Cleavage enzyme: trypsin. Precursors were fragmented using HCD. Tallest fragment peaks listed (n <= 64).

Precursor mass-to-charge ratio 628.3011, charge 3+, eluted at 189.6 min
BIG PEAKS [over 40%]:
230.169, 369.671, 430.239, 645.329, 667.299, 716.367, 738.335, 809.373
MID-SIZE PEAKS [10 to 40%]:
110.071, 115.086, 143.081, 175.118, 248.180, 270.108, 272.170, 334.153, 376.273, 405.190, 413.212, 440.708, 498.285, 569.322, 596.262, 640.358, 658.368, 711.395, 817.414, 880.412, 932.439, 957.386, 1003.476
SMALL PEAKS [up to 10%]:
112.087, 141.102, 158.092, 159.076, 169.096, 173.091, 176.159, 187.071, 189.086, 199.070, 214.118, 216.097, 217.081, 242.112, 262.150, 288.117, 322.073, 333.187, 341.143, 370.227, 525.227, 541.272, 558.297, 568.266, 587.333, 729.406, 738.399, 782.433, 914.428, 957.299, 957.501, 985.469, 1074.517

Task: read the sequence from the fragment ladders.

Precursor at m/z 628.3011 and 3+, hence neutral mass 1881.881 Da.

y series, reading in from the C-terminus, initial value water plus a proton (19.018):
y1 175.118: +156.100 = R
y2 262.150: +87.032 = S
y3 333.187: +71.037 = A
y4 430.239: +97.052 = P
y5 558.297: +128.058 = Q
y6 645.329: +87.032 = S
y7 716.367: +71.038 = A
y8 817.414: +101.047 = T
y9 932.439: +115.025 = D
y10 1003.476: +71.037 = A
y11 1074.517: +71.041 = A
Whole peptide (MH+) minus the last y ion: 808.37 = an unread stretch

Reading the b ions from the N-terminus, with a proton (1.007) as the start:
b(n) 525.227: +524.220 = an unread stretch
b(n) 596.262: +71.035 = A
b(n) 667.299: +71.037 = A
b(n) 738.335: +71.036 = A
b(n) 809.373: +71.038 = A
b(n) 880.412: +71.039 = A

From these steps alone: [524.220]AAAAAADTASQPASR.

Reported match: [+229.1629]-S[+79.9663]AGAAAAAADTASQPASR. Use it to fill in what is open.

- [+229.1629]-S[+79.9663]AG: calculated 524.220, observed 524.220
Whole peptide: calculated 1881.878 Da, measured 1881.881.

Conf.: very strong
Peak labels: {"imm(R-NH3)": 112.087, "int(AA-CO)": 115.086, "int(PA-CO)": 141.102, "int(AA)": 143.081, "y1-NH3": 158.092, "int(AS)": 159.076, "int(PA)": 169.096, "int(TA)": 173.091, "y1": 175.118, "int(AD)": 187.071, "int(DT-CO)": 189.086, "int(DT-H2O)": 199.070, "int(AAA)": 214.118, "int(SQ)": 216.097, "int(DT)": 217.081, "intact tag": 230.169, "y2": 262.150, "int(ADT-H2O)": 270.108, "int(ADT)": 288.117, "y3": 333.187, "b2-H3PO4": 370.227, "y4-NH3": 413.212, "y4": 430.239, "b4-H3PO4": 498.285, "b3": 525.227, "y5-NH3": 541.272, "y5": 558.297, "a4": 568.266, "b5-H3PO4": 569.322, "b4": 596.262, "b6-H3PO4": 640.358, "y6": 645.329, "b5": 667.299, "b7-H3PO4": 711.395, "y7": 716.367, "b6": 738.335, "b8-H3PO4": 782.433, "b7": 809.373, "y8": 817.414, "b8": 880.412, "y9-H2O": 914.428, "y9": 932.439, "y10-H2O": 985.469, "y10": 1003.476, "y11": 1074.517}